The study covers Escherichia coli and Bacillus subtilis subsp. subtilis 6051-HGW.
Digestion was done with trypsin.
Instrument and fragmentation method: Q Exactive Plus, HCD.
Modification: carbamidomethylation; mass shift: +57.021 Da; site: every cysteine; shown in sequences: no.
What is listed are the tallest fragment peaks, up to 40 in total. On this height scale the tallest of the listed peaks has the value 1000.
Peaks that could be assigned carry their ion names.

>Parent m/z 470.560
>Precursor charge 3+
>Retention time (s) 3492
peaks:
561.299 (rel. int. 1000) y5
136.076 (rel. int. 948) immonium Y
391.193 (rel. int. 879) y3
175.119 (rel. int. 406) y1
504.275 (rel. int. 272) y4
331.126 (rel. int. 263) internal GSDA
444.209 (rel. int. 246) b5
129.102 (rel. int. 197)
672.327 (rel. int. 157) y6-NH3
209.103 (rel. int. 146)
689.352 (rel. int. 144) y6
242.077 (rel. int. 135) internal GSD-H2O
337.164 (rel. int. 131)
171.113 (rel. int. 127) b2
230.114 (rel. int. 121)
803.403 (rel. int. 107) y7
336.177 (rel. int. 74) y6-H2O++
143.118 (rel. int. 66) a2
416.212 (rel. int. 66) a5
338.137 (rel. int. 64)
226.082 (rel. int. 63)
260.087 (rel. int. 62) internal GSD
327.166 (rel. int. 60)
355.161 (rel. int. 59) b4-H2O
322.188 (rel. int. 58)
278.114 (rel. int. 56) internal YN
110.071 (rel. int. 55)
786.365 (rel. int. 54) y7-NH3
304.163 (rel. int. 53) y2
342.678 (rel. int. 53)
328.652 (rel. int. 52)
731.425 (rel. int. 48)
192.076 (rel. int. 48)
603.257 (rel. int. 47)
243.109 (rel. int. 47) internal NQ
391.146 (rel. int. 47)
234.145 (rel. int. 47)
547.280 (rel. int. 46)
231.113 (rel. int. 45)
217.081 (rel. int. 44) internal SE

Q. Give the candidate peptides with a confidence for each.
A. IGSDAYNQGLSER - very high

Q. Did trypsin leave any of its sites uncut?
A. No missed cleavages.

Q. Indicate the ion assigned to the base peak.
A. Identity of m/z 561.299: y5 - the last 5 residues (GLSER), charge 1+.

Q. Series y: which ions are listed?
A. y1, y2, y3, y4, y5, y6 and y7.

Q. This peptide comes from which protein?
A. Outer membrane protein A (ompA, P0A911, Escherichia coli), residues 264 to 276.